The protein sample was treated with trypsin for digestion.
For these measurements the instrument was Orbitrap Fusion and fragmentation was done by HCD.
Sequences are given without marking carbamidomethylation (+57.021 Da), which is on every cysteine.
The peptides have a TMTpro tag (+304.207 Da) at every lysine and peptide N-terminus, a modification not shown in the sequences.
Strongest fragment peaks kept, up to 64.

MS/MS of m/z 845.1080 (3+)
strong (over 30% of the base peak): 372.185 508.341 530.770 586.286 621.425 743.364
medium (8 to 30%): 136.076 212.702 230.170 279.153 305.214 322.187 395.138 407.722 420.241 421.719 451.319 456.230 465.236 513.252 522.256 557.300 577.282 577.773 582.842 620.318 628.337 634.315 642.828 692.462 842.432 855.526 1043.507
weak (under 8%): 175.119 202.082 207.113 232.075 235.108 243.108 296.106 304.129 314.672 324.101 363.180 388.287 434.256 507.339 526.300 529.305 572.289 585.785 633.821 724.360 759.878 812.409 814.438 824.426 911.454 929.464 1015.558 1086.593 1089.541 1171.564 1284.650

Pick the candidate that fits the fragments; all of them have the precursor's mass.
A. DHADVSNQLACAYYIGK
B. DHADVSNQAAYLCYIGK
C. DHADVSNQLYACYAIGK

C: DHADVSNQLYACYAIGK.

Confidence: 0.99
Peaks accounted for:
y2	508.34
b8²⁺	586.29
b4²⁺	372.19
b4	743.36
y3	621.43
b1	420.24
b9²⁺	642.83
y4	692.46
b5²⁺	421.72
b7²⁺	522.26
y1	451.32
b2	557.30
internal YAC	395.14
b8-NH3²⁺	577.77
b7-H2O²⁺	513.25
b3	628.34
b5	842.43
b6-H2O²⁺	456.23
b6²⁺	465.24
imm. Y	136.08
b2²⁺	279.15
b7	1043.51
b9-NH3²⁺	634.32
y5	855.53
whole tag	305.21
b8-H2O²⁺	577.28
b10²⁺	724.36
internal CY-CO	296.11
y6	1015.56
b6	929.46
b8	1171.56
b3²⁺	314.67
internal AC	232.08
internal NQ	243.11
y7	1086.59
internal SN	202.08
b5-H2O	824.43
a5	814.44
b6-H2O	911.45
b9-H2O²⁺	633.82
b4-H2O²⁺	363.18
a2	529.31
internal CY	324.10
b11²⁺	759.88
internal YA-CO	207.11
internal YA	235.11
b9	1284.65